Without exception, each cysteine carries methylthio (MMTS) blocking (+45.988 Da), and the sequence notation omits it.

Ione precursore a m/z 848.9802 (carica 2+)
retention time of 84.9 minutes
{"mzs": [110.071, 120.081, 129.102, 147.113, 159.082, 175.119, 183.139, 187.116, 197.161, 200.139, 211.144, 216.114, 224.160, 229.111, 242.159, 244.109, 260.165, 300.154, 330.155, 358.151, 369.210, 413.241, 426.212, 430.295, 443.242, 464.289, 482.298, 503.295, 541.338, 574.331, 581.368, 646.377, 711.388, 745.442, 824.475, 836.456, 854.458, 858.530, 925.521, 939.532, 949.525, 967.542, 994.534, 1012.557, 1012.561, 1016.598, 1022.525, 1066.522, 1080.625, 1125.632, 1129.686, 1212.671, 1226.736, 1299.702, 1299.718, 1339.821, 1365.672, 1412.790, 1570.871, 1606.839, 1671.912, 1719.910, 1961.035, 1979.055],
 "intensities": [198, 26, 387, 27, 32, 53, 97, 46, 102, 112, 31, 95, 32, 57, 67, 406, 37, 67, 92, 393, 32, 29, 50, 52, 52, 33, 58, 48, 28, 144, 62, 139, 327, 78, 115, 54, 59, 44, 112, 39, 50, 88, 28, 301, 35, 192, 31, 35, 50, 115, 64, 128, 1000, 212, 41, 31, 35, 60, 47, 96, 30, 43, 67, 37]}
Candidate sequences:
* GWNIPIGTLVSEGILK [0.99]
Modifications: none
Molecular formula: C79H129N19O22
Calculated monoisotopic mass: 1695.9560 Da
Intensity explained: 48%
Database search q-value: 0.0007
Precursor neutral mass: 1695.946 Da
Order not fixed by the main ion series: G1-W2, G7-T8, S11-L15
Peak labels: [(129.102, "y1-H2O"), (147.113, "y1"), (216.114, "a2"), (244.109, "b2"), (300.154, "int. EGI"), (330.155, "a3"), (358.151, "b3"), (369.210, "int. PIGT"), (413.241, "int. EGIL"), (482.298, "int. PIGTL"), (541.338, "y5-H2O"), (581.368, "int. PIGTLV"), (646.377, "y6"), (745.442, "y7"), (858.530, "y8"), (1016.598, "y10"), (1129.686, "y11"), (1226.736, "y12"), (1339.821, "y13")]

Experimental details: This one is from Acipenser baerii. For digestion, trypsin was used. The measurements were made on Orbitrap Exploris 480.